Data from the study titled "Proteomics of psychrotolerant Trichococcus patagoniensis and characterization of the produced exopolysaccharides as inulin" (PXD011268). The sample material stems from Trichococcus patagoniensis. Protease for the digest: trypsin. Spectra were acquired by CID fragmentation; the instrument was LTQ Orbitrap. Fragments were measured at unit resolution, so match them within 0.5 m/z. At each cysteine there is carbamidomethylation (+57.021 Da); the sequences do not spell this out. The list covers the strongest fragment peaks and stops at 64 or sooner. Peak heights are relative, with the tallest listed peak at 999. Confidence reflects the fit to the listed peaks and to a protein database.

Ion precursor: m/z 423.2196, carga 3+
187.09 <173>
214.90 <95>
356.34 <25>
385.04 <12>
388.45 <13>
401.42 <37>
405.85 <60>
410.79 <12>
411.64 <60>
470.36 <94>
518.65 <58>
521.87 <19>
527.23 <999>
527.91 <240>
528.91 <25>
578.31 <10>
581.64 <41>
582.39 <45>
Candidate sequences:
1. DVNEVAHAERK - 90%
Modified residues: none | Elemental formula: C52H86N18O19 | Theoretical neutral mass: 1266.6317 Da | Matched intensity: 72% | From protein: DNA polymerase III PolC-type (polC, A0A2T5IK89) | Observed mass: 1266.637 Da | Order not fixed by the main ion series: D1-V2, A6-K11
Interpreted peaks: 187.09 a2, 214.90 b2, 356.34 y6++, 405.85 y7++, 470.36 y8++, 527.23 y9++